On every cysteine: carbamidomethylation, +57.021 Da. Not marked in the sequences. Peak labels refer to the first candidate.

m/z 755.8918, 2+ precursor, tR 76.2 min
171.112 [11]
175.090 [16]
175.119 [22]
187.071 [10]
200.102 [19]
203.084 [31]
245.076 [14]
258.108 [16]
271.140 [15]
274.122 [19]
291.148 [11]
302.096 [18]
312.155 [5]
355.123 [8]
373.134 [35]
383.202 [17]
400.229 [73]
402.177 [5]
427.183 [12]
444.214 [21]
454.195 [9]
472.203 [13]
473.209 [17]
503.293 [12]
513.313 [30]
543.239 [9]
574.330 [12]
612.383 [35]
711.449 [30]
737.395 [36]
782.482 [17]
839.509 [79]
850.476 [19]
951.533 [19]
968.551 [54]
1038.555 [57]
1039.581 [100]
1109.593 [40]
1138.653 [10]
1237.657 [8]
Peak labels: y1 175.119, y4 400.229, y5 513.313, y6 612.383, y7 711.449, y8 782.482, y9 839.509, y10 968.551, y11 1039.581, y12 1138.653, b3 258.108, b4 373.134, b5 472.203, b6 543.239, y4-NH3 383.202, y10-NH3 951.533, b4-H2O 355.123, b5-H2O 454.195, internal VA 171.112, internal GE 187.071, internal ED 245.076, internal GED 302.096
Likeliest peptide: AGEDVAEGAVVLPAGR - high, 90%
PTMs: none | Formula: C64H107N19O23 | Monoisotopic mass: 1509.7787 Da | Bonds covered: 11 of 15 | Source protein: Molybdopterin molybdenumtransferase (moeA, Q5LX88) | Protein positions: 155-170 | Precursor neutral mass: 1509.769 Da | Stretches of unproven order: A1-E3, P13-G15

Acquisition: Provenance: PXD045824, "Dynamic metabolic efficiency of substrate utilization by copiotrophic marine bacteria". Organisms in this study: Alteromonas macleodii and Ruegeria pomeroyi DSS-3. Conditions of this sample: strain: DSS-3; material: cells; medium: acetate. For digestion, trypsin was used. Data were collected on Orbitrap Fusion.